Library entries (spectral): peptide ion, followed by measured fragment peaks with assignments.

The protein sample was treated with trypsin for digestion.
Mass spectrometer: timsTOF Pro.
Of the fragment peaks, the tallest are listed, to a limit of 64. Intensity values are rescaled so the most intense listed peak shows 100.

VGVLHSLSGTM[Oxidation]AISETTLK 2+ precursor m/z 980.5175
288.15 2 int. SLS
300.12 2
379.23 2
407.24 1 int. GVLH
462.29 1 y4
478.32 2
506.30 3 b5
549.78 2 b11^2
586.30 2
593.33 5 b6
619.80 1
661.33 2 y6-17
678.36 2 y6
680.38 1
688.41 4 b7-18
705.40 1
706.42 6 b7
716.40 2
763.40 1
765.63 2
775.44 1 b8-18
779.40 1
791.44 1 y7
793.46 3 b8
795.46 2
796.39 2 y15^2
842.41 1
852.65 2
862.49 1 y8
915.39 2
948.51 2
958.49 1
971.52 9 precursor-18^2
1112.56 1
1167.59 3 y11
1254.60 4 y12
1285.66 2
1367.70 1 y13
1391.73 2
1454.72 5 y14
1456.74 1
1592.82 4
1599.79 1 b16
1705.86 6
1815.92 3
1896.01 17
1898.04 10
1960.03 100 precursor
1963.02 24
Estimated confidence: firm, 99%